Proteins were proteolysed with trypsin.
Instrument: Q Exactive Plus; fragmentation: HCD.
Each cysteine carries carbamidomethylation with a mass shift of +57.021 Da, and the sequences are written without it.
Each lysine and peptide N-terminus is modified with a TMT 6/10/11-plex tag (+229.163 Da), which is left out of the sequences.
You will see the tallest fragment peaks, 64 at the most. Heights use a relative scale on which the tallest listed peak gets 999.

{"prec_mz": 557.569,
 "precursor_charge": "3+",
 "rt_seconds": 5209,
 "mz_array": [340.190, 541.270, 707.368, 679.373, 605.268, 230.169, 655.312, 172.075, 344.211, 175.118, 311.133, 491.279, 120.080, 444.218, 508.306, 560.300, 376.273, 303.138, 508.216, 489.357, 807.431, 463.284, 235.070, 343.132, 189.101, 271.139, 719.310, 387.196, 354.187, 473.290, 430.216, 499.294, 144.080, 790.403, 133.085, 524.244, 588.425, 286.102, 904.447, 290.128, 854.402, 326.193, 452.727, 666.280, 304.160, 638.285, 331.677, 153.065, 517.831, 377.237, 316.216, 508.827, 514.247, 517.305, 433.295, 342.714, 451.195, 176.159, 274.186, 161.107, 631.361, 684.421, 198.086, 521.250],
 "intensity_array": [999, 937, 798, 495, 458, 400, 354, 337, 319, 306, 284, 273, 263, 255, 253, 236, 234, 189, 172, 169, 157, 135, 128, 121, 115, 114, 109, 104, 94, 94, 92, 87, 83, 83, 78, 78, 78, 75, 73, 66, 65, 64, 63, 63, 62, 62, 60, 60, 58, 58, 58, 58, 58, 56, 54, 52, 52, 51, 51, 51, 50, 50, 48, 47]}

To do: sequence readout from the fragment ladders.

Precursor (3+) at m/z 557.569: neutral mass 1669.685 Da.

y series from the C-terminal end, starting value H2O + H+ (19.018):
y1 175.118: +156.100 = R
y2 304.160: +129.042 = E
y3 451.195: +147.035 = M(+15.99)
y4 508.216: +57.021 = G
y5 605.268: +97.052 = P
y6 719.310: +114.042 = N
Last y -> MH+ (whole peptide): 951.38 = an unresolved gap

b series, reading in from the N-terminus, initial value a proton (1.007):
b1 344.211: +343.204 = N with the terminal +229.16
b2 491.279: +147.068 = F

Given the precursor mass, the b ion at 491.279 and the y ion at 719.310 break bonds that are 461.11 apart: an unresolved gap

The steps fix NF[461.11 Da]NPGM(ox)ER, where a mass stands for residues that they leave open.

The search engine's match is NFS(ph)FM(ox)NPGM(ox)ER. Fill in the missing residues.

S(ph)FM(ox) accounts for the 461.11 gap (calc. 461.102).
Its calculated mass is 1669.683 Da, and the precursor gives 1669.685.

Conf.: near certain
Matched peaks: 120.080 F immonium | 175.118 y1 | 230.169 cleaved tag | 271.139 y5-CH4SO^2+ | 303.138 y5^2+ | 304.160 y2 | 316.216 a1 | 344.211 b1 | 387.196 y3-CH4SO | 444.218 y4-CH4SO | 451.195 y3 | 463.284 a2 | 491.279 b2 | 508.216 y4 | 541.270 y5-CH4SO | 560.300 b3-H3PO4 | 605.268 y5 | 655.312 y6-CH4SO | 707.368 b4-H3PO4 | 719.310 y6 | 854.402 b5-H3PO4